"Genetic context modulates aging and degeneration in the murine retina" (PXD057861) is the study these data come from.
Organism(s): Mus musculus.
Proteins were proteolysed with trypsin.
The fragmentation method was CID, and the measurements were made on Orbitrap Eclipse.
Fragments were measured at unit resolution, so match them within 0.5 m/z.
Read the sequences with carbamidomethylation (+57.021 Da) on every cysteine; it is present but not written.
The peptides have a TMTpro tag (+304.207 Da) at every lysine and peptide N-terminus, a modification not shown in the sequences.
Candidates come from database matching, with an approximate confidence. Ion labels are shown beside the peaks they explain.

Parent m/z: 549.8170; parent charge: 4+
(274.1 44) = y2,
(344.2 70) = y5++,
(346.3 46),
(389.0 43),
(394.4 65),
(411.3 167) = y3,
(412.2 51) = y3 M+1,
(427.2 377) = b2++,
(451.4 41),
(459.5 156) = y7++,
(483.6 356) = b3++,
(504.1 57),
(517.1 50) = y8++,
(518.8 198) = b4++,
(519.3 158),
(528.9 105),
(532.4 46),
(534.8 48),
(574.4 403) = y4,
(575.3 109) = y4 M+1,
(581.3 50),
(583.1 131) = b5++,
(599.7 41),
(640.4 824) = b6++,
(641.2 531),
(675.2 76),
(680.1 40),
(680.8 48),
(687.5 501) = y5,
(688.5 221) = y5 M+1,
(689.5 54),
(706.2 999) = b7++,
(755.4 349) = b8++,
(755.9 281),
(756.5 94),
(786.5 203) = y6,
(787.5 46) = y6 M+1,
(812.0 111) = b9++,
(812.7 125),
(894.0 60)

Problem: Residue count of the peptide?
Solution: The peptide has 13 residues.

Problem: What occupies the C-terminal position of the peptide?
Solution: Arginine, i.e. R.

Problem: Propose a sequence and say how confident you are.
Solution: KDIAQDMVLYHVR (very strong, 99%)

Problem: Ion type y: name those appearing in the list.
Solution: y2, y3, y4, y5, y6, y7 and y8.

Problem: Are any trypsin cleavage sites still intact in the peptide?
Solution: missed=1; after K1.